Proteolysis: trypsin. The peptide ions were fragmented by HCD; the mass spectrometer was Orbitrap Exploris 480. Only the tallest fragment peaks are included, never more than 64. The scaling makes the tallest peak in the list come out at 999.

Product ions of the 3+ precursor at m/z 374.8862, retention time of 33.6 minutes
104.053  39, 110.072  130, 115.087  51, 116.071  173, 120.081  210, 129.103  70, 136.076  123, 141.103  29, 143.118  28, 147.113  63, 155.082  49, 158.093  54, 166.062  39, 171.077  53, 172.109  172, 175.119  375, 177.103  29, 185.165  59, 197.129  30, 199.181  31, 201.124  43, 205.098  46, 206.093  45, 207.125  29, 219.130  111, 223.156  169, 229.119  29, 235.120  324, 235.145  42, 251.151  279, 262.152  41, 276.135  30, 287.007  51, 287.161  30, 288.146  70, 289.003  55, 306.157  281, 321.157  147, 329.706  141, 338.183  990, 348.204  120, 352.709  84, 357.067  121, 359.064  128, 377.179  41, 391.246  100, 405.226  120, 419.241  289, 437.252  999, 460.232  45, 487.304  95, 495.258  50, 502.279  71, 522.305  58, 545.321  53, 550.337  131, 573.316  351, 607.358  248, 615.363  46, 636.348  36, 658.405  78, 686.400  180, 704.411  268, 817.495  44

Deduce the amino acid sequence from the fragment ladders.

With m/z 374.8862 and charge 3+, the precursor has a neutral mass of 1121.637 Da.

y series (read from the C-terminus; start 19.018, water plus a proton):
y1 175.119: +156.101 = R
y2 338.183: +163.064 = Y
y3 437.252: +99.069 = V
y4 550.337: +113.085 = L/I
y5 607.358: +57.021 = G
y6 704.411: +97.053 = P
y7 817.495: +113.084 = L/I
How far from the last y ion to MH+? 305.15 = a stretch that the mass alone does not identify

b ions in order from the N-terminus, measured from a proton (1.007):
b(n) 306.157: +305.150 = a stretch that the mass alone does not identify
b(n) 419.241: +113.084 = L/I
b(n) 573.316: +154.075 = a gap that could be G + P
b(n) 686.400: +113.084 = L/I
What remains between the final b ion and the whole peptide (MH+, less water)? 418.23 = a stretch that the mass alone does not identify

The steps fix {305.150}LPGLVYR, where a mass stands for residues that they leave open. Leu and Ile weigh the same, so both are written L.

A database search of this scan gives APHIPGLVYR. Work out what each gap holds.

305.150: APH, 305.149 by calculation
Total: 1121.635 Da calculated, 1121.637 Da from the precursor.

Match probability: 0.99
Fragment assignments: y(1) (175.119) | y(2) (338.183) | y(3) (437.252) | y(3)^2 (219.130) | y(4) (550.337) | y(5) (607.358) | y(6) (704.411) | y(6)^2 (352.709) | y(7) (817.495) | b(3) (306.157) | b(4) (419.241) | b(6) (573.316) | b(6)^2 (287.161) | b(7) (686.400) | y(1)-NH3 (158.093) | y(2)-NH3 (321.157) | b(3)-H2O (288.146) | a(2) (141.103) | a(4) (391.246) | a(6) (545.321) | a(7) (658.405) | internal PG (155.082) | internal PH-CO (207.125) | internal HI-CO (223.156) | internal PH (235.120) | internal HI (251.151) | internal PHI (348.204) | internal HIPG (405.226) | internal PHIPG (502.279) | internal PHIPGL (615.363) | H immonium (110.072) | Y immonium (136.076)